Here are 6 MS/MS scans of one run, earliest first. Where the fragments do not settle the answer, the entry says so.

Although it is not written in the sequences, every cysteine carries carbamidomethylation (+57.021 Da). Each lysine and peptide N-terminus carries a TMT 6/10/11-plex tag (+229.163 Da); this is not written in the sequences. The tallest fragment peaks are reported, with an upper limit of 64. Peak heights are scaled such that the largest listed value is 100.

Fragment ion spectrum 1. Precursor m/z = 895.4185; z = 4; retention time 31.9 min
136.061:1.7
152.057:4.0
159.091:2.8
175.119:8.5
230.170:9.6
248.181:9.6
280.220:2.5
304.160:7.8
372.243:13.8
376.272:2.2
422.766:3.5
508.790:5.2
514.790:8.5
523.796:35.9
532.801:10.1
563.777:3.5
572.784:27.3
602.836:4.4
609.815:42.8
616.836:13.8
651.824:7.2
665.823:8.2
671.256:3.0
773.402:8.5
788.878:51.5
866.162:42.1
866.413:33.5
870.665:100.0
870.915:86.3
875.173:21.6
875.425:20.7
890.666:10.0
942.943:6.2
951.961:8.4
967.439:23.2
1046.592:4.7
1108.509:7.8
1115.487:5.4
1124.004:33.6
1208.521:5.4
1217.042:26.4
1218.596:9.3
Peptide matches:
1) KSS[Phospho]TSDWPTDNQDGWDGKQENEER picked at isotope +2: 50%
2) KS[Phospho]STSDWPTDNQDGWDGKQENEER picked at isotope +2: 35%
Same sequence; the site is what is uncertain.
What each peak is (best match): 159.091 = imm(W), 175.119 = y1, 230.170 = cleaved tag, 304.160 = y2, 372.243 = b3-H3PO4²⁺, 422.766 = b4-H3PO4²⁺, 523.796 = b6-H3PO4²⁺, 563.777 = b6-H2O²⁺, 572.784 = b6²⁺, 609.815 = y8²⁺, 616.836 = b7-H3PO4²⁺, 665.823 = b7²⁺, 671.256 = int. PTDNQD, 773.402 = b10-H3PO4²⁺, 788.878 = y11²⁺, 890.666 = parent-NH3⁴⁺, 951.961 = b13-H3PO4²⁺, 967.439 = y14²⁺, 1046.592 = b6-H3PO4, 1115.487 = y17-NH3²⁺, 1124.004 = y17²⁺, 1208.521 = b17²⁺, 1217.042 = y18²⁺

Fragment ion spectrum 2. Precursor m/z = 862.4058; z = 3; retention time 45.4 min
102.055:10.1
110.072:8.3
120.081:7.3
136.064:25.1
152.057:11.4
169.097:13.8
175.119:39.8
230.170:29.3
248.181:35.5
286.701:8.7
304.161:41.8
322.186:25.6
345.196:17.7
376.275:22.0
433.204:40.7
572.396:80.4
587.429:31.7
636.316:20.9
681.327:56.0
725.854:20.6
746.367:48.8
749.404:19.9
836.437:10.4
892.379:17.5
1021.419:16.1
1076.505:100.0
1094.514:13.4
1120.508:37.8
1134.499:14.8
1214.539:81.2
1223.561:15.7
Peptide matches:
1) DYQLSEEEARIEALCDEER picked at isotope +1: 99%
What each peak is: 102.055 = imm(E), 175.119 = y1, 230.170 = cleaved tag, 304.161 = y2, 345.196 = b1, 433.204 = y3, 636.316 = b3, 681.327 = y11²⁺, 725.854 = b10²⁺, 749.404 = b4, 836.437 = b5, 892.379 = y7, 1021.419 = y8, 1076.505 = b16²⁺, 1094.514 = b7, 1120.508 = y18²⁺, 1134.499 = y9, 1223.561 = b8

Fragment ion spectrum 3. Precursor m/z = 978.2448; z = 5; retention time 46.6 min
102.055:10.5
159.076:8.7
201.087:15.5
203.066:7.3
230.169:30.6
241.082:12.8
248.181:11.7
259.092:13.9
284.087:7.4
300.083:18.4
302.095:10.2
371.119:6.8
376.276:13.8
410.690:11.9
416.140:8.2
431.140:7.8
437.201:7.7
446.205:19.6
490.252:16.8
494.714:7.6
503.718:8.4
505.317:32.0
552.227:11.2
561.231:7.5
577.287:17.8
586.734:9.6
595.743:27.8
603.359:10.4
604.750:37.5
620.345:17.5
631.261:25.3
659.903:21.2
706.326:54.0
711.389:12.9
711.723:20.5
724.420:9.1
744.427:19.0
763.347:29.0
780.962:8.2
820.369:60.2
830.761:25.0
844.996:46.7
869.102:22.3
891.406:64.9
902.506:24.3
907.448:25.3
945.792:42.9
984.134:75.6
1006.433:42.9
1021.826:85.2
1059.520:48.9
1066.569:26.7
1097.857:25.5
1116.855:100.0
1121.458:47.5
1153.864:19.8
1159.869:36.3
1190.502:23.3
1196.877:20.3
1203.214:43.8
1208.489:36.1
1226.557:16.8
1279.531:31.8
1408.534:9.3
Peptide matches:
1) MESEGGADDSAEEGDLLDDDDNEDRGDDQLELIKDDEK picked at isotope +2: 55%
2) MESEGGADDSAEEGDLLDDDDN[Deamidated]EDRGDDQLELIKDDEK picked at isotope +1: 40%
Either deamidation, or the instrument picked a heavier isotope.
What each peak is (best match): 102.055 = imm(E), 159.076 = int. SA, 201.087 = int. AE, 203.066 = int. DS, 230.169 = cleaved tag, 241.082 = int. EE-H2O, 259.092 = int. EE, 302.095 = int. ADD, 376.276 = y1, 416.140 = int. GDDQ, 431.140 = int. EEGD, 490.252 = b2, 505.317 = y2, 577.287 = b3, 603.359 = y6²⁺, 620.345 = y3, 659.903 = y7²⁺, 706.326 = b4, 711.389 = y14³⁺, 711.723 = y14³⁺ M+1, 724.420 = y8²⁺, 763.347 = b5, 780.962 = y9²⁺, 820.369 = b6, 830.761 = y17³⁺, 844.996 = y10²⁺, 869.102 = y18³⁺, 891.406 = b7, 902.506 = y11²⁺, 907.448 = y19³⁺, 945.792 = y20³⁺, 984.134 = y21³⁺, 1006.433 = b8, 1021.826 = y22³⁺, 1059.520 = y23³⁺, 1066.569 = y14²⁺, 1097.857 = y24³⁺, 1116.855 = y25³⁺, 1121.458 = b9, 1159.869 = y26³⁺, 1208.489 = b10, 1279.531 = b11

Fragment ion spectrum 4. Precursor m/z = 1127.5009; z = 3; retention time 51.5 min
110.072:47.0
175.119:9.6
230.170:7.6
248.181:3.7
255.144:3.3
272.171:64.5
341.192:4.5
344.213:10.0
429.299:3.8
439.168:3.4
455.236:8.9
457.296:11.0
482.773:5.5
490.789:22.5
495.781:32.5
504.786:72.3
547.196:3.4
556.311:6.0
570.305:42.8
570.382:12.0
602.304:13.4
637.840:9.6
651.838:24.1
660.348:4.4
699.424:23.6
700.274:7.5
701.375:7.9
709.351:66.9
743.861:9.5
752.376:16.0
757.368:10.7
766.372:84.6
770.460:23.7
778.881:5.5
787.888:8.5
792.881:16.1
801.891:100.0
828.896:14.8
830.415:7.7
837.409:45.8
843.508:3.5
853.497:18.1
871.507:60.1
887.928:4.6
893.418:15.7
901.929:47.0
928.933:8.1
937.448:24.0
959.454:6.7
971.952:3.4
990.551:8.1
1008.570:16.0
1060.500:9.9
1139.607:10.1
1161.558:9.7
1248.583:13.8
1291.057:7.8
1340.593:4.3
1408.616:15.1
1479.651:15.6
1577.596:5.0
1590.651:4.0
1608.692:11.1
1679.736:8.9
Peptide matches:
1) NIIEATHMYDNAAEACSTTEEVFNS[Phospho]PR picked at isotope +1: 99%
What each peak is: 110.072 = imm(H), 175.119 = y1, 230.170 = cleaved tag, 255.144 = y2-NH3, 272.171 = y2, 341.192 = y3-H3PO4, 344.213 = b1, 429.299 = a2, 439.168 = y3, 455.236 = y4-H3PO4, 457.296 = b2, 495.781 = b7-H2O²⁺, 504.786 = b7²⁺, 547.196 = int. HMYD, 570.305 = b8²⁺, 570.382 = b3, 602.304 = y5-H3PO4, 651.838 = b9²⁺, 699.424 = b4, 700.274 = y5, 701.375 = y6-H3PO4, 709.351 = b10²⁺, 757.368 = b11-H2O²⁺, 766.372 = b11²⁺, 770.460 = b5, 792.881 = b12-H2O²⁺, 801.891 = b12²⁺, 828.896 = b13-NH3²⁺, 830.415 = y7-H3PO4, 837.409 = b13²⁺, 843.508 = a6, 853.497 = b6-H2O, 871.507 = b6, 893.418 = b14-NH3²⁺, 901.929 = b14²⁺, 928.933 = b15-NH3²⁺, 937.448 = b15²⁺, 959.454 = y8-H3PO4, 990.551 = b7-H2O, 1008.570 = b7, 1060.500 = y9-H3PO4, 1139.607 = b8, 1161.558 = y10-H3PO4, 1248.583 = y11-H3PO4, 1340.593 = b22²⁺, 1408.616 = y12-H3PO4, 1479.651 = y13-H3PO4, 1608.692 = y14-H3PO4, 1679.736 = y15-H3PO4

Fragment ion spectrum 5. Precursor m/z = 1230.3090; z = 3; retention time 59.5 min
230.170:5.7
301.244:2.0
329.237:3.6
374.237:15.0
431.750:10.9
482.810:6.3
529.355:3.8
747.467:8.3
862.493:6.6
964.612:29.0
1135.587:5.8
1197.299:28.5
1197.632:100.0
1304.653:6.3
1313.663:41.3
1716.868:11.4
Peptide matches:
1) VLSPLRS[Phospho]PPLIGSESAYESFLSADDKASGR picked at isotope +1: 55%
What each peak is: 230.170 = cleaved tag, 301.244 = a1, 329.237 = b1, 374.237 = y5²⁺, 431.750 = y6²⁺, 482.810 = b7-H3PO4²⁺, 529.355 = b3, 747.467 = y5, 862.493 = y6, 964.612 = b7-H3PO4, 1135.587 = y9, 1304.653 = y23-H2O²⁺, 1313.663 = y23²⁺

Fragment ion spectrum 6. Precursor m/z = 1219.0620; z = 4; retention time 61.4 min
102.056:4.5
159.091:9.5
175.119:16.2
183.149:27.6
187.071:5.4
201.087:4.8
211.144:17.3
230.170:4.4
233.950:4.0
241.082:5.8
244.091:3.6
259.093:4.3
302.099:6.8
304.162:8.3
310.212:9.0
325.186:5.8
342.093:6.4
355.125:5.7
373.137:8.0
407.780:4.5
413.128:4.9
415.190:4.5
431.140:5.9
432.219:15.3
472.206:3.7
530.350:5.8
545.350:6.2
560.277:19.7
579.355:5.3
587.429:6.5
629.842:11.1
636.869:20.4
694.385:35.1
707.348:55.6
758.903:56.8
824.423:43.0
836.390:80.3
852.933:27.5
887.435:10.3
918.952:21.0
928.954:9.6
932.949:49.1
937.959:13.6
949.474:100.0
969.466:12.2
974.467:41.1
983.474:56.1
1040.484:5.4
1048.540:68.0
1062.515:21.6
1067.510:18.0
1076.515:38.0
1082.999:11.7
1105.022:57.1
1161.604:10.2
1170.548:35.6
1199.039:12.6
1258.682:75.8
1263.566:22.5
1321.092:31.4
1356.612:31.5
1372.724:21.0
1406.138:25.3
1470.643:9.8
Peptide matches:
1) KINAGSQDDEMGCTWGMGEDAVEDDAEENPIVLEFQQER picked at isotope +2: 98%
What each peak is: 102.056 = imm(E), 159.091 = imm(W), 175.119 = y1, 183.149 = int. PI-CO, 187.071 = int. GE, 201.087 = int. AE, 211.144 = int. PI, 230.170 = cleaved tag, 241.082 = int. EE-H2O, 244.091 = int. QD, 259.093 = int. EE, 302.099 = int. GED, 304.162 = y2, 310.212 = int. PIV, 325.186 = int. NPI, 355.125 = int. EEN-H2O, 373.137 = int. EEN, 407.780 = b3²⁺, 415.190 = y3-NH3, 431.140 = int. EDDA, 432.219 = y3, 560.277 = y4, 579.355 = b7²⁺, 587.429 = b1, 629.842 = y10²⁺, 636.869 = b8²⁺, 694.385 = b9²⁺, 707.348 = y5, 758.903 = b10²⁺, 824.423 = b11²⁺, 836.390 = y6, 852.933 = b12²⁺, 932.949 = b13²⁺, 949.474 = y7, 974.467 = b14-H2O²⁺, 983.474 = b14²⁺, 1048.540 = y8, 1067.510 = b15-H2O²⁺, 1076.515 = b15²⁺, 1105.022 = b16²⁺, 1170.548 = b17²⁺, 1258.682 = y10, 1263.566 = b19²⁺, 1321.092 = b20²⁺, 1356.612 = b21²⁺, 1372.724 = y11, 1406.138 = b22²⁺

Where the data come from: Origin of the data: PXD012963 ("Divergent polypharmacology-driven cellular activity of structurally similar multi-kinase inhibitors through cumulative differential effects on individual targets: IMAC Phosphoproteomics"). The sample was obtained from Homo sapiens. The study compares two structurally related multi-kinase inhibitors, foretinib and cabozantinib, in lung cancer cells to explain their different anticancer activity. This dataset holds IMAC phosphoproteomics of H1155 cells treated with either drug or DMSO in duplicate, with all six samples combined in one TMT 6-plex pool and split into fractions. Conditions of this sample: strain: NCI-H1155; material: cells; health: lung cancer cell line; dose: 1 µM; time: 3 h; extract: IMAC phosphopeptide enrichment; tmt channels: DMSO vehicle, foretinib, cabozantinib (duplicates each). The digestion used trypsin. Source instrument: Q Exactive.